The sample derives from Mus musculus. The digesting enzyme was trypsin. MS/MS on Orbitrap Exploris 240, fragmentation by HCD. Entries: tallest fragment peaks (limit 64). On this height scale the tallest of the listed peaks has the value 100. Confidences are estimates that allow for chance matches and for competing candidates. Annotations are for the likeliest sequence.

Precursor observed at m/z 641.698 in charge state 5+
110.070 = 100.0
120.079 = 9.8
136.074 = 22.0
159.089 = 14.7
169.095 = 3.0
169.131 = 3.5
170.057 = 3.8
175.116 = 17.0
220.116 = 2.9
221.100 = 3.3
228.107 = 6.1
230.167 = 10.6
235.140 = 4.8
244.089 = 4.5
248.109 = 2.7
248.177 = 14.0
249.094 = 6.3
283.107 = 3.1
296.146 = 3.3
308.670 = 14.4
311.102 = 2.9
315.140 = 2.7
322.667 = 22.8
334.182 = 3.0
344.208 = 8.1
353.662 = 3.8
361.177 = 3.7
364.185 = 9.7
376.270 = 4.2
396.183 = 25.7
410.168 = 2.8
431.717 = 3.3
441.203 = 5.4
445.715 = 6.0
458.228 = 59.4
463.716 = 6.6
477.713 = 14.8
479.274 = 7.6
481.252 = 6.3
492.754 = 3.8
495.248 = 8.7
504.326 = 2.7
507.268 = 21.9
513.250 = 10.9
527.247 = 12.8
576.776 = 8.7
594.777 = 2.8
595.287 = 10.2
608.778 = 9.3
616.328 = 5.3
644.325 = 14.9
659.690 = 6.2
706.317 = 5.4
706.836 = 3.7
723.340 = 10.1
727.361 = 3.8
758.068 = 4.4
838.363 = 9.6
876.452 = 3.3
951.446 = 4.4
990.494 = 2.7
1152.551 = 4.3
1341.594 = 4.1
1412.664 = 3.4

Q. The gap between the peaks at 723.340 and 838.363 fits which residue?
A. The residue matching the gap of 115.023 is aspartate (D), residue mass 115.027.

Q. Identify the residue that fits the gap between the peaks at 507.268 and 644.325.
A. gap=137.057; residue=histidine (H); residue mass=137.059

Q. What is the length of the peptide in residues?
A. Number of residues: 23.

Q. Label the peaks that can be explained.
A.
175.12,y1 +R
361.18,y3 +AD
458.23,y4 +P
595.29,y5 +H
723.34,y6 +Q
838.36,y7 +D
951.45,y8 +L
1341.59,y11 +FNE
344.21,b1 +(+229.16)-N
507.27,b2 +Y
644.33,b3 +H
322.67,b3 2+
396.18,b4 2+ +M(+15.99)
477.71,b5 2+ +Y
527.25,b6 2+ +V
608.78,b7 2+ +Y
1412.66,b9 +PV
706.84,b9 2+
441.20,y4-NH3
706.32,y6-NH3
353.66,y6-NH3 2+
727.36,b4-CH4SO
1152.55,b7-CH4SO
479.27,a2
616.33,a3
169.10,int. PA
244.09,int. NE
283.11,int. M(+15.99)Y-CO
311.10,int. M(+15.99)Y
315.14,int. WQ
334.18,int. PVH
410.17,int. M(+15.99)YV
110.07,imm. H
120.08,imm. F
136.07,imm. Y
159.09,imm. W
230.17,intact tag

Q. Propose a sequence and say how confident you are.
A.
1) (+229.16)-NYHM(+15.99)YVYPVHWQFNELDQHPADR, probability 99%

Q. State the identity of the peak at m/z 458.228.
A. m/z 458.228 = y4; the last 4 residues (PADR), charge 1+.

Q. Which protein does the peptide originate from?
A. SPARC-like protein 1 (Sparcl1, P70663), residues 570 to 592.

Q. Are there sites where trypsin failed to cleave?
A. No missed sites.

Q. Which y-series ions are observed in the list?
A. y1, y3, y4, y5, y6, y7, y8 and y11.